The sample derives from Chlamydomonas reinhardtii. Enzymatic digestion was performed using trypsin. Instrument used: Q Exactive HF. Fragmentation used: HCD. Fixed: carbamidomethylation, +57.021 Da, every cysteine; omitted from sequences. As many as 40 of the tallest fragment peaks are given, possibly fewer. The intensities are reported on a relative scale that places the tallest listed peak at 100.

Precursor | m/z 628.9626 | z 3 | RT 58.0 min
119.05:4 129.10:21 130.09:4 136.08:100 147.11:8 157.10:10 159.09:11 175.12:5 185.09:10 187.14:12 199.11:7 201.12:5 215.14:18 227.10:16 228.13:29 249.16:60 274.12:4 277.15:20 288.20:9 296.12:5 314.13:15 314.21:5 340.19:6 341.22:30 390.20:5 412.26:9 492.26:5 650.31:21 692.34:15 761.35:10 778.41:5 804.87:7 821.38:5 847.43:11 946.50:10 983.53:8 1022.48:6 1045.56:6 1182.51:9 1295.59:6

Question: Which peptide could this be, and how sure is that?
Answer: YLSPELCEDKPYNEK (very high)

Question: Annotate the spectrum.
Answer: 129.10 -> y1-H2O+; 130.09 -> y1-NH3+; 136.08 -> Y immonium; 147.11 -> y1+; 157.10 -> int SP-CO; 185.09 -> int SP; 199.11 -> int PE-CO; 201.12 -> int LS; 227.10 -> int PE; 249.16 -> a2+; 274.12 -> int LC; 277.15 -> b2+; 296.12 -> int SPE-H2O; 314.13 -> int SPE; 340.19 -> int PEL; 390.20 -> y3+; 650.31 -> y5+; 761.35 -> y12++; 778.41 -> y6+; 804.87 -> y13++; 1022.48 -> y8+; 1182.51 -> y9+; 1295.59 -> y10+

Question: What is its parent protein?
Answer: non-specific serine/threonine protein kinase (CHLRE_05g232750v5, Q6UPR2), residues 173 to 187.

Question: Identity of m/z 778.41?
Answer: The ion at m/z 778.41 is y6+, corresponding to the last 6 residues (KPYNEK), charge 1+.

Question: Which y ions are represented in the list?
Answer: y1, y3, y5, y6, y8, y9, y10, y12 and y13.

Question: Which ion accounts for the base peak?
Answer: The peak at m/z 136.08 is the ion Y immonium, which here means the immonium ion of tyrosine.